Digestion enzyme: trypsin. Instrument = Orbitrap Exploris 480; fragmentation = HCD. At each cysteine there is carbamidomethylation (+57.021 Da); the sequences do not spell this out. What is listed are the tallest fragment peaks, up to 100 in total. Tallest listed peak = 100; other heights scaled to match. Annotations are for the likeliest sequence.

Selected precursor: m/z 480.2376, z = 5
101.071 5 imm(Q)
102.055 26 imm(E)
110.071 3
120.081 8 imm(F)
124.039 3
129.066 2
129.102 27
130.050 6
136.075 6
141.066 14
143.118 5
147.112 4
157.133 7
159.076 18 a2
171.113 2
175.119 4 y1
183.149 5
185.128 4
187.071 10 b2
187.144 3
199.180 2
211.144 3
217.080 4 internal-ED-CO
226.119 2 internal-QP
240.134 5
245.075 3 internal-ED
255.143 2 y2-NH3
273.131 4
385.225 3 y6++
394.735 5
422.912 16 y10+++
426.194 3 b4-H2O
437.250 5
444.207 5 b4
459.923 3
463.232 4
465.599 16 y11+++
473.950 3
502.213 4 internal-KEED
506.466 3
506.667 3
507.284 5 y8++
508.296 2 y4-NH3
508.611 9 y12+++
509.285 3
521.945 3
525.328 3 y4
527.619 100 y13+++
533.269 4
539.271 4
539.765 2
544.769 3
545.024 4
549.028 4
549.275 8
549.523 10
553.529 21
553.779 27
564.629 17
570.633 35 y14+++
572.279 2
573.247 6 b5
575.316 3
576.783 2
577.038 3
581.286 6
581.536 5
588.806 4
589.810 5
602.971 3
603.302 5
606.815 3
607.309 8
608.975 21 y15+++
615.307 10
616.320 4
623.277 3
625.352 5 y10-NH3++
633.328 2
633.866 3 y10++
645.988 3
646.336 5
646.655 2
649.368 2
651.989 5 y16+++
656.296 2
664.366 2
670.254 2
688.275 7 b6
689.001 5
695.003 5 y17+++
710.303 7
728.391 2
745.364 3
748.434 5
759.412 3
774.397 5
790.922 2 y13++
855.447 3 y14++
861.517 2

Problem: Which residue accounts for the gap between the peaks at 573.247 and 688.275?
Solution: A gap of 115.028 fits aspartate (D), residue mass 115.027.

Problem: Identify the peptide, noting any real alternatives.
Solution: GEKEEDEGEQPRPFPFPRPR
Probability: 0.99

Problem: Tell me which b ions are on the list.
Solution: b2, b4, b5 and b6.